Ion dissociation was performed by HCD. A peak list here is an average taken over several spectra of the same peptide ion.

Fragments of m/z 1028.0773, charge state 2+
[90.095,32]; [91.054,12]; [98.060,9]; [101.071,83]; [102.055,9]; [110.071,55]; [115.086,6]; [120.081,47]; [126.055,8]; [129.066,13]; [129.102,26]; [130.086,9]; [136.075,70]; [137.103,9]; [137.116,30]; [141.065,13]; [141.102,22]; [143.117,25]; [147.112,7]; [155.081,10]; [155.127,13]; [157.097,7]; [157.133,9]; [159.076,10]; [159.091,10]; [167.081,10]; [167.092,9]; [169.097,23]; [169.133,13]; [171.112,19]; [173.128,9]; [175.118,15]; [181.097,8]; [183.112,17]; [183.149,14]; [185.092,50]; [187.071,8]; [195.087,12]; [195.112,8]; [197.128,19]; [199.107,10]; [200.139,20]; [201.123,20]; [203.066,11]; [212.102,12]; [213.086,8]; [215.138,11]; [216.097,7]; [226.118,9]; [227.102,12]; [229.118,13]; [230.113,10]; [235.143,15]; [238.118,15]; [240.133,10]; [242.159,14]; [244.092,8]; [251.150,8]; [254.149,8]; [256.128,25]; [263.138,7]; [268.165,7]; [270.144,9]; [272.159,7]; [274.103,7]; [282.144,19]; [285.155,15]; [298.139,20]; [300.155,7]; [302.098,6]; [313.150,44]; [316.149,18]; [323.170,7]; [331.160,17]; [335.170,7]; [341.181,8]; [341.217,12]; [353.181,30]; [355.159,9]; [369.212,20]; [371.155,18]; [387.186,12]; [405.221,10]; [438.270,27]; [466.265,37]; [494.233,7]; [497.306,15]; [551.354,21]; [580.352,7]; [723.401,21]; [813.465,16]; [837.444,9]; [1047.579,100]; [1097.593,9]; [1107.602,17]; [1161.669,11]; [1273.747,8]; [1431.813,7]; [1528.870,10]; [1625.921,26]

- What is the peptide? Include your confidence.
  TTQVPPSALLPLNPEQLAR(+10)
How sure: 0.98
Other contenders: none found

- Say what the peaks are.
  {"imm. Q": 101.07, "imm. E": 102.06, "b_2-H2O": 185.09, "b_3-H2O": 313.15, "b_3": 331.16, "y_4": 497.31, "y_6": 723.40, "y_15 2+": 813.47, "y_7": 837.44, "y_9": 1047.58, "y_11": 1273.75, "y_13": 1431.81, "y_14": 1528.87, "y_15": 1625.92}

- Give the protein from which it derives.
  Sulfite reductase [NADPH] flavoprotein alpha-component (cysJ, P38038), residues 2 to 20.